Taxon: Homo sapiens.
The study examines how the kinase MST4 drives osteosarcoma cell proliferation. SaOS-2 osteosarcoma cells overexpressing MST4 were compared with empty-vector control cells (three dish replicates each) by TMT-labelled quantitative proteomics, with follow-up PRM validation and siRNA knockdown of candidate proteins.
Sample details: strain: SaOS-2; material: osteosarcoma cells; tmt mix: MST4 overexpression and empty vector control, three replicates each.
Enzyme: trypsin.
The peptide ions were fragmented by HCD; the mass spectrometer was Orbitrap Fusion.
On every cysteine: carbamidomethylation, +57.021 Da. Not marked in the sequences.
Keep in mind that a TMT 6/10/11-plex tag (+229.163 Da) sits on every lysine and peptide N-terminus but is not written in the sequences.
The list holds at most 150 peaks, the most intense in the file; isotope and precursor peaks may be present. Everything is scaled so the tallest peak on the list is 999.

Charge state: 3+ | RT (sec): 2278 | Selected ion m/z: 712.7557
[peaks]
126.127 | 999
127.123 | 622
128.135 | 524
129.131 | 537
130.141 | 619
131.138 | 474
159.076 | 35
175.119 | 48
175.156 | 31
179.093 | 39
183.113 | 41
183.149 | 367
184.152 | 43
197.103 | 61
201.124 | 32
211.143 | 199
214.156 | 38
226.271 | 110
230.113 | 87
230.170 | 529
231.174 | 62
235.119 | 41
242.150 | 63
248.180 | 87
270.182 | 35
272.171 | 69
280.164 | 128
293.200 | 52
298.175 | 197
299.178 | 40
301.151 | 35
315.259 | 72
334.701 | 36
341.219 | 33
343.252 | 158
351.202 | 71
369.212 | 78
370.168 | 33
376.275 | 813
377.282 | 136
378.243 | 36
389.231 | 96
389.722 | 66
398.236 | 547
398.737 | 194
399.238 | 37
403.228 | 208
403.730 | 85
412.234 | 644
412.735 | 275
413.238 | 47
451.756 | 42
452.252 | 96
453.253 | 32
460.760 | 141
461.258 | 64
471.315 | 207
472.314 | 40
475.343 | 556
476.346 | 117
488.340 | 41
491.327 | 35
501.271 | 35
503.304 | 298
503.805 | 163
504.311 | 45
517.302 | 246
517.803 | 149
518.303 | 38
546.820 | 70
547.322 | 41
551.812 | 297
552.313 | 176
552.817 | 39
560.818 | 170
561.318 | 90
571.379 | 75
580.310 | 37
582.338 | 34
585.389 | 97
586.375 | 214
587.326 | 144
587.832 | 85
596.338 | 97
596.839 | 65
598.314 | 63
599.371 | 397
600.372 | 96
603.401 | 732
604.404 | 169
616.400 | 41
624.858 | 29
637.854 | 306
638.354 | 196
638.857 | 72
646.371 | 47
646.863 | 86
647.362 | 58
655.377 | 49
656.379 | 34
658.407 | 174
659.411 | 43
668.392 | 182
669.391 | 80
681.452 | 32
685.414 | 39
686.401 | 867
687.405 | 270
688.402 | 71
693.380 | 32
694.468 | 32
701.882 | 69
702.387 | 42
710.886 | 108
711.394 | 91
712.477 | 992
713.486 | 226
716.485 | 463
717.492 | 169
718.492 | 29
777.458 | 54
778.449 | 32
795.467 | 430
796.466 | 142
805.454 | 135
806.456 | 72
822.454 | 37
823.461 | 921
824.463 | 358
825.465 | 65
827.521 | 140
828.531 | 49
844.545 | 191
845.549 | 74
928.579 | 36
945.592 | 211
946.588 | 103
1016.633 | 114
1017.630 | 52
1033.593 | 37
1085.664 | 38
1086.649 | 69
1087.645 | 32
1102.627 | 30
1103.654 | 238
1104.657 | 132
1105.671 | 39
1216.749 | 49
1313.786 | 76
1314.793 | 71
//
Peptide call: LQQSHPLSATQIQVK
Est. probability: 0.99
Chemical formula: C89[13C]8H164N24[15N]2O27; Calculated monoisotopic mass: 2135.2468 Da; Precursor mass error: -0.7 ppm; Share of listed intensity explained: 82%; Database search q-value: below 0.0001; Organism: Homo sapiens; Measured neutral mass: 2135.245 Da
Marked peaks: 376.275 y1; 475.343 y2; 603.401 y3; 716.485 y4; 844.545 y5; 945.592 y6; 1016.633 y7; 1103.654 y8; 1216.749 y9; 1313.786 y10; 343.252 b1; 471.315 b2; 599.371 b3; 686.401 b4; 823.461 b5; 412.234 b5++; 460.760 b6++; 1033.593 b7; 517.302 b7++; 560.818 b8++; 596.338 b9++; 646.863 b10++; 710.886 b11++; 585.389 y3-H2O; 586.375 y3-NH3; 827.521 y5-NH3; 582.338 b3-NH3; 668.392 b4-H2O; 805.454 b5-H2O; 403.228 b5-H2O++; 451.756 b6-H2O++; 452.252 b6-NH3++; 1102.627 b8-H2O; 551.812 b8-H2O++; 587.326 b9-H2O++; 637.854 b10-H2O++; 701.882 b11-H2O++; 822.454 b13-H2O++; 315.259 a1; 571.379 a3; 658.407 a4; 795.467 a5; 159.076 internal SA; 183.113 internal LS-H2O; 183.149 internal PL-CO; 201.124 internal LS; 211.143 internal PL; 214.156 internal QI-CO; 230.113 internal TQ; 235.119 internal HP; 242.150 internal QI; 280.164 internal PLS-H2O; 298.175 internal PLS; 301.151 internal ATQ; 341.219 internal IQV; 369.212 internal PLSA; 598.314 internal PLSATQ; 230.170 whole tag; 126.127 reporter ion; 127.123 reporter ion; 128.135 reporter ion; 129.131 reporter ion; 130.141 reporter ion; 131.138 reporter ion; 184.152 internal PL-CO 13C; 231.174 whole tag 13C; 299.178 internal PLS 13C; 403.730 b5-H2O++ 13C; 412.735 b5++ 13C; 413.238 b5++ 13C2; 461.258 b6++ 13C; 472.314 b2 13C; 476.346 y2 13C; 517.803 b7++ 13C; 518.303 b7++ 13C2; 552.313 b8-H2O++ 13C; 552.817 b8-H2O++ 13C2; 561.318 b8++ 13C; 587.832 b9-H2O++ 13C; 596.839 b9++ 13C; 600.372 b3 13C; 604.404 y3 13C; 638.354 b10-H2O++ 13C; 638.857 b10-H2O++ 13C2; 647.362 b10++ 13C; 659.411 a4 13C; 669.391 b4-H2O 13C; 687.405 b4 13C; 702.387 b11-H2O++ 13C; 711.394 b11++ 13C; 717.492 y4 13C; 718.492 y4 13C2; 796.466 a5 13C; 806.456 b5-H2O 13C; 824.463 b5 13C; 825.465 b5 13C2; 828.531 y5-NH3 13C; 845.549 y5 13C; 946.588 y6 13C; 1017.630 y7 13C; 1104.657 y8 13C; 1314.793 y10 13C